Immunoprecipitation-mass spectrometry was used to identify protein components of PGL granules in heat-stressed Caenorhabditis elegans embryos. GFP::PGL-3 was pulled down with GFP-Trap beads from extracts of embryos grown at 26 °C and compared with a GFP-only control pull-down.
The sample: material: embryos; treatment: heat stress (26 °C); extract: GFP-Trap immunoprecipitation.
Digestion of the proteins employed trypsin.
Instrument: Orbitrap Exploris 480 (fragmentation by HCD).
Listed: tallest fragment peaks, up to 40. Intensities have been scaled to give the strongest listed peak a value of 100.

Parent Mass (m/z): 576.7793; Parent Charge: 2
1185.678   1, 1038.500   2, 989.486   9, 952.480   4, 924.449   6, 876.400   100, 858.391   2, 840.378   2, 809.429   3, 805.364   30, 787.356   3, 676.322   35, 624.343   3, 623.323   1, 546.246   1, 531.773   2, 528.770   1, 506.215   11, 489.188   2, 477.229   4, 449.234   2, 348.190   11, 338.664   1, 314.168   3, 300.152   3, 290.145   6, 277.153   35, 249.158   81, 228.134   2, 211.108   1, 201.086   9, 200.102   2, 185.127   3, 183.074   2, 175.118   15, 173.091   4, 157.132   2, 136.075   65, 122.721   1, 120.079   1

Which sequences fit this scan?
{"YLAEVASEDR": "high, 99%"}

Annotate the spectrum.
175.118 = y1 +R, 290.145 = y2 +D, 506.215 = y4 +SE, 676.322 = y6 +VA, 338.664 = y6²⁺, 805.364 = y7 +E, 876.400 = y8 +A, 989.486 = y9 +L, 277.153 = b2 +YL, 348.190 = b3 +A, 477.229 = b4 +E, 489.188 = y4-NH3, 787.356 = y7-H2O, 858.391 = y8-H2O, 249.158 = a2, 449.234 = a4, 157.132 = internal LA-CO, 173.091 = internal AE-CO, 183.074 = internal AE-H2O, 185.127 = internal LA, 201.086 = internal AE, 300.152 = internal AEV, 314.168 = internal LAE, 136.075 = imm. Y

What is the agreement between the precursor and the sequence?
The theoretical value, m/z 576.7802, yields a relative error of -1.6 ppm.

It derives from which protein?
14-3-3-like protein 1 (par-5, P41932), residues 130 to 139.

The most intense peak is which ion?
The annotation at m/z 876.400 is y8, which stands for the last 8 residues (AEVASEDR), charge 1+.

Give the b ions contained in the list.
b2, b3 and b4.